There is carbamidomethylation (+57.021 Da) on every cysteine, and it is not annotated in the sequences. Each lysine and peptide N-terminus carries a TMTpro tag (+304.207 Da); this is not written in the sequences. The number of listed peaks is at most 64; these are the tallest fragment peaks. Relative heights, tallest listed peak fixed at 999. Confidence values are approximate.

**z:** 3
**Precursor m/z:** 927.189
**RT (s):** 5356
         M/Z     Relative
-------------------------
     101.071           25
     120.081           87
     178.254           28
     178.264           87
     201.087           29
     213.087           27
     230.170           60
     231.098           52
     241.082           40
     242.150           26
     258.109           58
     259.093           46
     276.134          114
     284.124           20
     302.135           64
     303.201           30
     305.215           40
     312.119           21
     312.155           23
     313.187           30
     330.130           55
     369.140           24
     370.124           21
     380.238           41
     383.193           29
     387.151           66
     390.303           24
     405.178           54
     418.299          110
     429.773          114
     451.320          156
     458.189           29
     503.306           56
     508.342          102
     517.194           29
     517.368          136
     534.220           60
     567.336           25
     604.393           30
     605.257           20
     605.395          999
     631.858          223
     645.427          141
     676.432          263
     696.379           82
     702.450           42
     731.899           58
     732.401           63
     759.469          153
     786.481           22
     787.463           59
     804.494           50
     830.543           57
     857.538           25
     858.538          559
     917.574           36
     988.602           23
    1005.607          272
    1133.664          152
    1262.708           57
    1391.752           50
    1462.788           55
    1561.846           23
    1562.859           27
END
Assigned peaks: 101.071 (imm Q), 120.081 (imm F), 201.087 (internal EA), 213.087 (internal TE-H2O), 231.098 (internal TE), 241.082 (internal EE-H2O), 242.150 (internal LQ), 258.109 (internal QE), 259.093 (internal EE), 276.134 (internal FQ), 284.124 (internal TEA-H2O), 302.135 (internal TEA), 303.201 (y3++), 305.215 (whole tag), 312.119 (internal EEA-H2O), 313.187 (internal ALQ), 330.130 (internal EEA), 369.140 (internal QEE-H2O), 387.151 (internal QEE), 390.303 (a1), 405.178 (internal FQE), 418.299 (b1), 451.320 (y1), 458.189 (internal QEEA), 508.342 (y2), 517.368 (b2), 534.220 (internal FQEE), 605.395 (y3), 645.427 (b3), 676.432 (y4), 702.450 (b4), 759.469 (b5), 787.463 (y5-NH3), 804.494 (y5), 830.543 (a6), 858.538 (b6), 917.574 (y6), 1005.607 (b7), 1133.664 (b8), 1262.708 (b9), 1391.752 (b10), 1462.788 (b11), 1561.846 (b12), 1562.859 (b12 M+1)
Proposed sequence: LVQGGVFQEEAVTEALQAPGK
Est. probability: 0.99
Also possible: n/a
Mods: only the fixed ones | Chemical formula: C112[13C]14H205N27[15N]4O38 | Calculated mass: 2778.5413 Da | Bond coverage: 18 of 20 | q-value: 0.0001

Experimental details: The sample originates from Mus musculus. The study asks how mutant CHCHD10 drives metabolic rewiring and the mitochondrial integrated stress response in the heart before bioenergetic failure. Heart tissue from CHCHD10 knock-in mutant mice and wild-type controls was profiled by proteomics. Conditions of this sample: material: heart. The enzyme used for digestion was trypsin. Instrument: Orbitrap Fusion Lumos (fragmentation by HCD).